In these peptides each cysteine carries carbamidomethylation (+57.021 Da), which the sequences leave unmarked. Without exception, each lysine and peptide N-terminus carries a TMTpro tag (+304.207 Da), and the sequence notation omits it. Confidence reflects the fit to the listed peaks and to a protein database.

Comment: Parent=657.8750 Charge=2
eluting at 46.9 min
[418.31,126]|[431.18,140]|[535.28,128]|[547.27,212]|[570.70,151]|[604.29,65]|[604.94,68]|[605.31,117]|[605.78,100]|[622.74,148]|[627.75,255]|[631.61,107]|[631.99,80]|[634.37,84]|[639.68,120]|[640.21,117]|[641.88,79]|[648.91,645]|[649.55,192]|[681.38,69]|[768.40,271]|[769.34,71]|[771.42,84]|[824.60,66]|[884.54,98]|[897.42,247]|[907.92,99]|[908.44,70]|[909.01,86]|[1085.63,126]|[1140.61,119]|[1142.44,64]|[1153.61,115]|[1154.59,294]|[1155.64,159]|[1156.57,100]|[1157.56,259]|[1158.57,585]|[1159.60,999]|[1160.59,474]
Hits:
  LESHLGGAAR (very strong)
PTMs: only the fixed ones | Theoretical neutral mass: 1313.7376 Da | Precursor mass error: -1.7 ppm | Share of listed intensity explained: 31% | Cleavages seen: 7 of 9 | From protein: Sugar phosphate isomerase/epimerase (KY5_6936, A0A291QKF3) | Location: 14-23 | Species: Streptomyces formicae | Measured neutral mass: 1313.735 Da | Stretches of unproven order: G6-A8
Ions assigned: 648.91 parent-H2O++, 768.40 y8, 897.42 y9, 547.27 b2, 431.18 y5, 535.28 b8++, 418.31 b1, 1140.61 b9, 884.54 b5, 771.42 b4, 634.37 b3, 769.34 y8 isotope, 681.38 y7

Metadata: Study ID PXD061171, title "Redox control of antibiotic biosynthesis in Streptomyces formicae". Organism(s): Streptomyces formicae. Enzymatic digestion was performed using trypsin. Note that the data were acquired on Orbitrap Eclipse with CID fragmentation. Fragment m/z values are accurate only to about 0.5.